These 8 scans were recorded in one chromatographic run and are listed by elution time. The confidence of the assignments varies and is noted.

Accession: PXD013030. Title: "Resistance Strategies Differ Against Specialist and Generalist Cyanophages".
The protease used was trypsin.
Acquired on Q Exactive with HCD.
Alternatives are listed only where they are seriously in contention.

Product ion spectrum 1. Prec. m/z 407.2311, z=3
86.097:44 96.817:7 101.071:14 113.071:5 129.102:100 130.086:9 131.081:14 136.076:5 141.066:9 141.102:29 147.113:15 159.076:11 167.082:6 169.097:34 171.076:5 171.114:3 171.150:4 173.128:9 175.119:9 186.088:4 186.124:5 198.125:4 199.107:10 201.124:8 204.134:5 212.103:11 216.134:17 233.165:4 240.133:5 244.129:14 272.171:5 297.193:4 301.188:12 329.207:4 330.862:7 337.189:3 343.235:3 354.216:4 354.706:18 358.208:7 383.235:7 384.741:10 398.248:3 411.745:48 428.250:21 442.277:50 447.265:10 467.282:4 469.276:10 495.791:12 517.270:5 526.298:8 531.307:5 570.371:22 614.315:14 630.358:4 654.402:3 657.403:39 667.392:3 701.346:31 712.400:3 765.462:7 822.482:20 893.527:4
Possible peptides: {"ASAPAPAK(cam)PAPGK": "70%"}
Fragment ions:
- 129.102: y1-H2O
- 130.086: y1-NH3
- 131.081: a2
- 141.066: b2-H2O
- 147.113: y1
- 159.076: b2
- 186.124: y2-H2O
- 204.134: y2
- 212.103: b3-H2O
- 240.133: internal APA
- 301.188: y3
- 330.862: y10³⁺
- 337.189: internal APAP
- 354.216: y4-H2O
- 354.706: y7-NH3²⁺
- 411.745: y8²⁺
- 447.265: y9²⁺
- 469.276: y5
- 495.791: y10²⁺
- 531.307: y11²⁺
- 654.402: y6
- 822.482: y8
- 893.527: y9

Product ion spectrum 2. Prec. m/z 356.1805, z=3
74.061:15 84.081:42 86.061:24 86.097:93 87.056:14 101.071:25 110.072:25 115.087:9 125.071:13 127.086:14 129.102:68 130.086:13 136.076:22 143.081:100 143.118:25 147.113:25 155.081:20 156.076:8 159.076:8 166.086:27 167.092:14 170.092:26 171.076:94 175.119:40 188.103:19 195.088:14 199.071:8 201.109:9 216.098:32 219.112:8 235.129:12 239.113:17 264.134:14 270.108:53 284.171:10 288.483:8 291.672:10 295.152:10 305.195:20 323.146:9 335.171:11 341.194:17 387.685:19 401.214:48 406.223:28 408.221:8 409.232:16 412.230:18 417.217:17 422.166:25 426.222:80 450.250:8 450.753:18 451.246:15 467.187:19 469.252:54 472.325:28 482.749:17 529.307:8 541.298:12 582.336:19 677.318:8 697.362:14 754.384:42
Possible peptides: no reliable match

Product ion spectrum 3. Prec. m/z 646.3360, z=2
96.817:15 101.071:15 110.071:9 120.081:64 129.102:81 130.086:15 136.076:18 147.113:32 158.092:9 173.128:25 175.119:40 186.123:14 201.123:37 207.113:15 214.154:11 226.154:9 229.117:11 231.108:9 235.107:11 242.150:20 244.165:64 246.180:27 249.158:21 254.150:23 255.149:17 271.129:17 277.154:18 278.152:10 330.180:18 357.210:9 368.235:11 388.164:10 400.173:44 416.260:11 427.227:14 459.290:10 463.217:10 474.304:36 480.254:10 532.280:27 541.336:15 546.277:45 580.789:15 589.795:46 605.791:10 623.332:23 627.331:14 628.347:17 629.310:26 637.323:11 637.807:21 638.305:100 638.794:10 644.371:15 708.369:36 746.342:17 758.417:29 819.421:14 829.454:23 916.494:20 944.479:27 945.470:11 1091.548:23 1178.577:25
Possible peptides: {"ISFS(fo)ANNASKPK": "90%"}
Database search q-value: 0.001
Fragment ions:
- 120.081: imm(F)
- 129.102: y1-H2O
- 130.086: y1-NH3
- 147.113: y1
- 173.128: a2
- 201.123: b2
- 226.154: y2-H2O
- 244.165: y2
- 330.180: b3-H2O
- 459.290: y4
- 463.217: b4
- 546.277: y10²⁺
- 580.789: y11-H2O²⁺
- 589.795: y11²⁺
- 644.371: y6
- 758.417: y7
- 829.454: y8
- 944.479: y9
- 1091.548: y10
- 1178.577: y11

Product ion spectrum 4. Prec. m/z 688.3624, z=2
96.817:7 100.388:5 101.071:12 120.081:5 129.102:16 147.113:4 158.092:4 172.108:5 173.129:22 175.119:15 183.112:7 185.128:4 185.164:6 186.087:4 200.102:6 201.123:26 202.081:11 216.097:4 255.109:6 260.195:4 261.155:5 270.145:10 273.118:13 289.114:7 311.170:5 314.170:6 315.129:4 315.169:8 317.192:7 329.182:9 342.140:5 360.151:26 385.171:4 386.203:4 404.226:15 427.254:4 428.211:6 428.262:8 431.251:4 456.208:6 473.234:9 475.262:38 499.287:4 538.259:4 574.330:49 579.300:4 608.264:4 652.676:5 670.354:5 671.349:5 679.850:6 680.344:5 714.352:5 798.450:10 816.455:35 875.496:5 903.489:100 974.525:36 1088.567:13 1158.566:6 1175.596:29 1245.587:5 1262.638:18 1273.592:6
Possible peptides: {"ISSNAST(fo)IVASAAR": "85%"}
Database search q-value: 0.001
Fragment ions:
- 158.092: y1-NH3
- 173.129: a2
- 175.119: y1
- 183.112: b2-H2O
- 186.087: internal NA
- 201.123: b2
- 202.081: internal SN
- 255.109: internal SNA-H2O
- 270.145: b3-H2O
- 273.118: internal SNA
- 289.114: internal SSN
- 317.192: y3
- 329.182: internal VASA
- 360.151: internal SSNA
- 385.171: b4-NH3
- 404.226: y4
- 456.208: b5-NH3
- 473.234: b5
- 475.262: y5
- 574.330: y6
- 579.300: y12-H2O²⁺
- 679.850: precursor-NH3²⁺
- 798.450: y8-H2O
- 816.455: y8
- 903.489: y9
- 974.525: y10
- 1088.567: y11
- 1158.566: y12-NH3
- 1175.596: y12
- 1262.638: y13

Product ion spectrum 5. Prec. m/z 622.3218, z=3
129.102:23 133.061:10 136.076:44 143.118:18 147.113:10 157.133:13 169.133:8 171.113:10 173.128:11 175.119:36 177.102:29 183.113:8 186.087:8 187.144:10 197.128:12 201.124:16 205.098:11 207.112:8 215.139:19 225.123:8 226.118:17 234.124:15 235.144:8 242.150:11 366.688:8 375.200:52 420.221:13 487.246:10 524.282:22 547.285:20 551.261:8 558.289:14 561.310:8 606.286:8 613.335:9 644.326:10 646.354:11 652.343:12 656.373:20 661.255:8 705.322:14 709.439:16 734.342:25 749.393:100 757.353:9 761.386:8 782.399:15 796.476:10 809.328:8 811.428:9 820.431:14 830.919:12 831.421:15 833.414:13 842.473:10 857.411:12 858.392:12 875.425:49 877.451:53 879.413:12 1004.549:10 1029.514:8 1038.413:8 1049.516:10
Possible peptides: {"(cam)-EFKVEANIGAPQVSYR": "45%", "EFK(cam)VEANIGAPQVSYR": "15%", "E(cam)FKVEANIGAPQVSYR": "5%"}
These differ only in where the modification sits.
Fragment ions, taking the likeliest candidate:
- 136.076: imm(Y)
- 143.118: internal IG-CO
- 171.113: internal IG
- 175.119: y1
- 186.087: internal AN
- 226.118: internal PQ
- 242.150: internal IGA
- 366.688: y6-NH3²⁺
- 375.200: y6²⁺
- 524.282: y4
- 644.326: y12-NH3²⁺
- 652.343: y5
- 749.393: y6
- 761.386: b6
- 820.431: y7
- 857.411: b7-H2O
- 858.392: b7-NH3
- 875.425: b7
- 877.451: y8

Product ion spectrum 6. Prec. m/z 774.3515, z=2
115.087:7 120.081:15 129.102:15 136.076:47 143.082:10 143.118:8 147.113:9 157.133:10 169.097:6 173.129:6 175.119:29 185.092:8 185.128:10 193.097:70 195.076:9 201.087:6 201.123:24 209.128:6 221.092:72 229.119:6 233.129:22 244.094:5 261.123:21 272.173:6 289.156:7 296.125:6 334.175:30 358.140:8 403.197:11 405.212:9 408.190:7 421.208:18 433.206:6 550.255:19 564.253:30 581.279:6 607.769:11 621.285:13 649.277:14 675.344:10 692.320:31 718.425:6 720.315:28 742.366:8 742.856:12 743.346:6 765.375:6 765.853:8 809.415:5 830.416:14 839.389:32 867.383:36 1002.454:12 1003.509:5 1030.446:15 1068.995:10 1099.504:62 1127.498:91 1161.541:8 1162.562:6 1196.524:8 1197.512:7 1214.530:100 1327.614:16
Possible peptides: {"GYISPYFATDT(fo)ER": "50%", "GYISPYFAT(fo)DTER": "35%"}
These differ only in where the modification sits.
Fragment ions, taking the likeliest candidate:
- 120.081: imm(F)
- 136.076: imm(Y)
- 173.129: internal IS-CO
- 175.119: y1
- 185.092: internal SP
- 193.097: a2
- 201.123: internal IS
- 221.092: b2
- 233.129: internal PY-CO
- 261.123: internal PY
- 334.175: b3
- 403.197: b4-H2O
- 408.190: internal PYF
- 421.208: b4
- 433.206: y3
- 564.253: y9²⁺
- 607.769: y10²⁺
- 649.277: y5
- 720.315: y6
- 867.383: y7
- 1030.446: y8
- 1127.498: y9
- 1196.524: y10-H2O
- 1197.512: y10-NH3
- 1214.530: y10
- 1327.614: y11

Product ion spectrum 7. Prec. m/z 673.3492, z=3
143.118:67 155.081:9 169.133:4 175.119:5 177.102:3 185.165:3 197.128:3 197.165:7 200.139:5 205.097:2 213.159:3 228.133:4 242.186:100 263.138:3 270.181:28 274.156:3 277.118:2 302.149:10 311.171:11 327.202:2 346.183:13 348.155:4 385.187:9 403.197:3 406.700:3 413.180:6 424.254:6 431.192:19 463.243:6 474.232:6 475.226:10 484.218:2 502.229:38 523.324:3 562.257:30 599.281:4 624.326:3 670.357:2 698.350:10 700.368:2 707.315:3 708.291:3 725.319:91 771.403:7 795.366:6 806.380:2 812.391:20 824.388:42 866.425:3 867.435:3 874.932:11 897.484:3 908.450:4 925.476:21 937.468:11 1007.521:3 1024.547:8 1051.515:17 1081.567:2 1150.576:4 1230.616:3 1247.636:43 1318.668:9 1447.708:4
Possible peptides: {"(cam)-LVPGFEAPVNLVYSEGNR": "70%"}
Fragment ions:
- 143.118: a1
- 155.081: internal PG
- 169.133: internal VP-CO
- 175.119: y1
- 177.102: internal GF-CO
- 185.165: internal LV-CO
- 197.128: internal VP
- 200.139: internal NL-CO
- 205.097: internal GF
- 213.159: internal LV
- 228.133: internal NL
- 242.186: a2
- 263.138: internal VY
- 270.181: b2
- 277.118: internal FE
- 302.149: internal PGF
- 311.171: internal PVN
- 327.202: internal VNL
- 346.183: y3
- 348.155: internal FEA
- 424.254: b4
- 431.192: internal PGFE
- 475.226: y4
- 502.229: internal PGFEA
- 523.324: internal PVNLV
- 562.257: y5
- 599.281: internal PGFEAP
- 624.326: y11²⁺
- 700.368: b6
- 707.315: y6-H2O
- 708.291: y6-NH3
- 725.319: y6
- 771.403: b7
- 806.380: y7-H2O
- 824.388: y7
- 866.425: y16-NH3²⁺
- 874.932: y16²⁺
- 937.468: y8
- 1051.515: y9
- 1081.567: b10
- 1150.576: y10
- 1230.616: y11-NH3
- 1247.636: y11
- 1318.668: y12
- 1447.708: y13

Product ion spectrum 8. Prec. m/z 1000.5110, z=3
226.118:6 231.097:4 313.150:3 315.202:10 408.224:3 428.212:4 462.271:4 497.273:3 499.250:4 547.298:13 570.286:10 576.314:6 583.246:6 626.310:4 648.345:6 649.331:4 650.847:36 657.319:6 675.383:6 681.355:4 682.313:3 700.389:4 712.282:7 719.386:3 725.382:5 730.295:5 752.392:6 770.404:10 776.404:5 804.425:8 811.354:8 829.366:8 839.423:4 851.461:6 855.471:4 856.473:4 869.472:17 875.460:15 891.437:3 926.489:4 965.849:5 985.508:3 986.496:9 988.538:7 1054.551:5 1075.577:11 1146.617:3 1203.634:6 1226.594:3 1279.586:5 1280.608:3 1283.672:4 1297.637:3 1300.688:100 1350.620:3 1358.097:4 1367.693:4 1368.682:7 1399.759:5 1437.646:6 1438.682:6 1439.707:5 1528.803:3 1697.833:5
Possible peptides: {"AQLDAASLVGGAGDAATEVPGASLAEVNFPAK with an M+2 precursor": "99%"}
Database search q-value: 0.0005
Fragment ions:
- 226.118: internal PGA
- 231.097: internal TE
- 313.150: internal PGAS
- 315.202: y3
- 428.212: b4
- 462.271: y4
- 497.273: internal PGASLA
- 499.250: b5
- 570.286: b6
- 576.314: y5
- 650.847: y13²⁺
- 657.319: b7
- 675.383: y6
- 752.392: b8-H2O
- 770.404: b8
- 804.425: y7
- 851.461: b9-H2O
- 869.472: b9
- 875.460: y8
- 926.489: b10
- 988.538: y9
- 1054.551: b12
- 1075.577: y10
- 1146.617: y11
- 1203.634: y12
- 1226.594: b14
- 1280.608: b15-NH3
- 1283.672: y13-NH3
- 1297.637: b15
- 1300.688: y13
- 1368.682: b16
- 1399.759: y14
- 1528.803: y15
- 1697.833: b19